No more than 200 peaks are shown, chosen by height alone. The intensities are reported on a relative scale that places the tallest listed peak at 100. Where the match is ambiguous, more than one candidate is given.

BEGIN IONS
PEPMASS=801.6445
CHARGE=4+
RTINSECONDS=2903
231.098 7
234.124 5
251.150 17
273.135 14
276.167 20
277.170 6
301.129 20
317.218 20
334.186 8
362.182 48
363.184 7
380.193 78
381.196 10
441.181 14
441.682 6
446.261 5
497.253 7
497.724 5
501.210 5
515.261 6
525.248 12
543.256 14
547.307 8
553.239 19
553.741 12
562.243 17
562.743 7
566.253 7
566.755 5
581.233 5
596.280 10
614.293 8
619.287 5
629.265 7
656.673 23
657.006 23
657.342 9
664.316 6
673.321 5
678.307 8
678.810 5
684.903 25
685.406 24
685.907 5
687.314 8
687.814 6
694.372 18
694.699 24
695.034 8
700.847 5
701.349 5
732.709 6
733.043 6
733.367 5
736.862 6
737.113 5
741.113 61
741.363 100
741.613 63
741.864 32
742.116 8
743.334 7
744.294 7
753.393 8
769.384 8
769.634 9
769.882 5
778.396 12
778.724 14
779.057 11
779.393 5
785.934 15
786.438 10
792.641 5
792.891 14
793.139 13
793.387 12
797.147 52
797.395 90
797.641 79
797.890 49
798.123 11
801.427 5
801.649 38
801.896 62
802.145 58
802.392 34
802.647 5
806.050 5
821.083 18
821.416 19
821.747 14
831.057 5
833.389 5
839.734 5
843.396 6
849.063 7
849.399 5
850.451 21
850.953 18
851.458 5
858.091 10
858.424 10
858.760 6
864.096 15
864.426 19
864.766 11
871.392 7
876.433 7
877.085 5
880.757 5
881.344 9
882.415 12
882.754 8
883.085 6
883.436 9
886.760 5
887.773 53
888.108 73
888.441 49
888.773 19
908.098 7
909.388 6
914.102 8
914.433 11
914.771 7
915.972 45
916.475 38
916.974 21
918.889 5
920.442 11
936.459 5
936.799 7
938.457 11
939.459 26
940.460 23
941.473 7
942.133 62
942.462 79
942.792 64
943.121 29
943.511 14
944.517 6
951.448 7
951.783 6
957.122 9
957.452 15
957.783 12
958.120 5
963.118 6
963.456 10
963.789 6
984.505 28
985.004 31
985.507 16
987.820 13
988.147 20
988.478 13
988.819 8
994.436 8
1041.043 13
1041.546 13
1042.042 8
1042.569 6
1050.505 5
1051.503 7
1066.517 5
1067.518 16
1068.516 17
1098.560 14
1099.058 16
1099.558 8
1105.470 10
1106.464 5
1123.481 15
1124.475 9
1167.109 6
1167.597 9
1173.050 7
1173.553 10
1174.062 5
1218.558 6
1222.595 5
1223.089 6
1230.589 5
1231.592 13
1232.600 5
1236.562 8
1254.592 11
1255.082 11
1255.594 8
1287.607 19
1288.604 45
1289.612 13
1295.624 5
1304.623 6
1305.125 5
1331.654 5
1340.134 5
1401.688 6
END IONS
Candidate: EIHYAEGAHDLHMESDAVRVPWLTEVAK
Conf.: almost certain
Close rivals: none in contention
PTMs: none; Elemental formula: C142H215N39O44S; Calculated monoisotopic mass: 3202.5506 Da; Precursor error: -0.5 ppm; Explained intensity: 74%; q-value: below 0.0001; Source protein: Lysophospholipase L2 (CCNA_01808, A0A0H3C897); Residues: 311-338; Species: Caulobacter vibrioides; Neutral mass: 3202.549 Da
Peaks accounted for: internal TE = 231.098, internal IH = 251.150, internal HY-CO = 273.135, internal HY = 301.129, y3 = 317.218, b3-H2O = 362.182, b3-H2O iso1 = 363.184, b3 = 380.193, b3 iso1 = 381.196, y4 = 446.261, internal HYAE = 501.210, a4 = 515.261, b4-H2O = 525.248, b4 = 543.256, y5 = 547.307, b10-H2O²⁺ = 553.239, b10-H2O²⁺ iso1 = 553.741, b10²⁺ = 562.243, b10²⁺ iso1 = 562.743, b5-H2O = 596.280, b5 = 614.293, y17³⁺ = 656.673, y17³⁺ iso1 = 657.006, y17³⁺ iso2 = 657.342, b12-H2O²⁺ = 678.307, b12-H2O²⁺ iso1 = 678.810, y12²⁺ = 684.903, y12²⁺ iso1 = 685.406, y12²⁺ iso2 = 685.907, b12²⁺ = 687.314, b12²⁺ iso1 = 687.814, y18³⁺ = 694.372, y19³⁺ = 732.709, y19³⁺ iso1 = 733.043, y26⁴⁺ = 741.113, y26⁴⁺ iso1 = 741.363, y26⁴⁺ iso2 = 741.613, y26⁴⁺ iso3 = 741.864, b6 = 743.334, y27⁴⁺ = 769.384, y27⁴⁺ iso1 = 769.634, y27⁴⁺ iso2 = 769.882, y20³⁺ = 778.396, y20³⁺ iso1 = 778.724, y20³⁺ iso2 = 779.057, y20³⁺ iso3 = 779.393, y14²⁺ = 785.934, y14²⁺ iso1 = 786.438, precursor-H2O⁴⁺ = 797.147, precursor-NH3⁴⁺ = 797.395, precursor-NH3⁴⁺ iso1 = 797.641, precursor-NH3⁴⁺ iso2 = 797.890, precursor⁴⁺ = 801.649, precursor⁴⁺ iso1 = 801.896, precursor⁴⁺ iso2 = 802.145, precursor⁴⁺ iso3 = 802.392, y22³⁺ = 821.083, y22³⁺ iso1 = 821.416, y22³⁺ iso2 = 821.747, a8 = 843.396, y15²⁺ = 850.451, y15²⁺ iso1 = 850.953, y15²⁺ iso2 = 851.458, y23³⁺ = 864.096, y23³⁺ iso1 = 864.426, y23³⁺ iso2 = 864.766, b8 = 871.392, y24³⁺ = 887.773, y24³⁺ iso1 = 888.108, y24³⁺ iso2 = 888.441, y24³⁺ iso3 = 888.773, b16-H2O²⁺ = 909.388, y16²⁺ = 915.972, y16²⁺ iso1 = 916.475, y16²⁺ iso2 = 916.974, y25³⁺ = 942.133, y25³⁺ iso1 = 942.462, y25³⁺ iso2 = 942.792, y25³⁺ iso3 = 943.121, b25³⁺ = 963.118, b25³⁺ iso1 = 963.456, b25³⁺ iso2 = 963.789, y17²⁺ = 984.505, y17²⁺ iso1 = 985.004, y17²⁺ iso2 = 985.507, y26³⁺ = 987.820, y26³⁺ iso1 = 988.147, y26³⁺ iso2 = 988.478, y26³⁺ iso3 = 988.819, b18-H2O²⁺ = 994.436, y18²⁺ = 1041.043, y18²⁺ iso1 = 1041.546, y18²⁺ iso2 = 1042.042, precursor³⁺ = 1068.516, y19²⁺ = 1098.560, y19²⁺ iso1 = 1099.058, y19²⁺ iso2 = 1099.558, b10-H2O = 1105.470, b10-H2O iso1 = 1106.464, b10 = 1123.481, b10 iso1 = 1124.475, b11-H2O = 1218.558, y22-NH3²⁺ = 1222.595, y22-NH3²⁺ iso1 = 1223.089, b11 = 1236.562

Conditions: Sampled organism(s): Caulobacter vibrioides. The sample: strain: NA1000 derivative; material: cells; extract: anti-FLAG co-immunoprecipitation after formaldehyde crosslinking. The sample was digested using trypsin. Spectra were acquired by HCD fragmentation; the instrument was Q Exactive Plus.